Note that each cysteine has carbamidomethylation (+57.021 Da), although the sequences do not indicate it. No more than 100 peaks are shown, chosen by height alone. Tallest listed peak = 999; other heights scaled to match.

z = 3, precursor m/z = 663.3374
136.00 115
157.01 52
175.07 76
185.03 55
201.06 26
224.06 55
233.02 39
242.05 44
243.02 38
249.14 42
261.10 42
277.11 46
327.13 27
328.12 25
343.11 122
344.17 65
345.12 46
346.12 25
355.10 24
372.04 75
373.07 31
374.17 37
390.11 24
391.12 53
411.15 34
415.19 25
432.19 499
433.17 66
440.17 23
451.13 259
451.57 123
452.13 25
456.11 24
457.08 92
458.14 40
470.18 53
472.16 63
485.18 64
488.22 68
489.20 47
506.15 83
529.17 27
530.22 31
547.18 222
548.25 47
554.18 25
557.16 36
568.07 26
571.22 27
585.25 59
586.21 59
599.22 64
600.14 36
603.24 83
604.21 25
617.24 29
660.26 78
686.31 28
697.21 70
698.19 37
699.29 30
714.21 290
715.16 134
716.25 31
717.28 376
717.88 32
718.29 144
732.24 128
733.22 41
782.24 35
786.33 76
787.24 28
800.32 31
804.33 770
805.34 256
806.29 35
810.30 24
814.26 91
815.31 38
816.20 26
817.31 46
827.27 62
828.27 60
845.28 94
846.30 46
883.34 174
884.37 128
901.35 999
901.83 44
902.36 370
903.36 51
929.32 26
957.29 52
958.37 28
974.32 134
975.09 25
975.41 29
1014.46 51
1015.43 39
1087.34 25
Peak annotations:
  136.00 imm Y
  157.01 y(1)-H2O
  175.07 y(1)
  327.13 y(3)-H2O
  372.04 b(3)-H2O
  390.11 b(3)
  432.19 y(4)
  433.17 y(4) iso1
  451.13 y(9)²⁺
  485.18 b(4)-H2O
  529.17 y(5)-H2O
  547.18 y(5)
  548.25 y(5) iso1
  599.22 b(5)-H2O
  617.24 b(5)
  660.26 y(6)
  686.31 y(13)²⁺
  714.21 b(6)-H2O
  717.28 y(7)
  732.24 b(6)
  733.22 b(6) iso1
  786.33 y(8)-H2O
  787.24 y(8)-H2O iso1
  804.33 y(8)
  805.34 y(8) iso1
  827.27 b(7)-H2O
  845.28 b(7)
  846.30 b(7) iso1
  883.34 y(9)-H2O
  901.35 y(9)
  957.29 b(8)-NH3
  958.37 b(8)-NH3 iso1
  974.32 b(8)
  1014.46 y(10)
  1015.43 y(10) iso1
  1087.34 b(9)
Peptide: EPYLNDLELPSGLDSGLR
Confidence in the match: almost certain
Formula: C87H138N22O31
Calculated monoisotopic mass: 1986.9898 Da
Explained intensity: 61%
Bonds covered: 12 of 17
Taxon: Trichodesmium erythraeum
Order not fixed by the main ion series: E1-Y3, L4-N5, S15-L17

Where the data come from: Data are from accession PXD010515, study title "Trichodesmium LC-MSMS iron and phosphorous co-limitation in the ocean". Taxonomy: Trichodesmium erythraeum IMS101. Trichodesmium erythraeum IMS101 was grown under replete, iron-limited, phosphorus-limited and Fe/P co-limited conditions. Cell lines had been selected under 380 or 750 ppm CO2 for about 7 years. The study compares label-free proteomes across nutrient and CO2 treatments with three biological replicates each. Sample details: strain: IMS101. The peptides result from digestion with trypsin. MS used: Orbitrap Fusion. Low-resolution MS/MS; allow 0.5 m/z on fragment masses.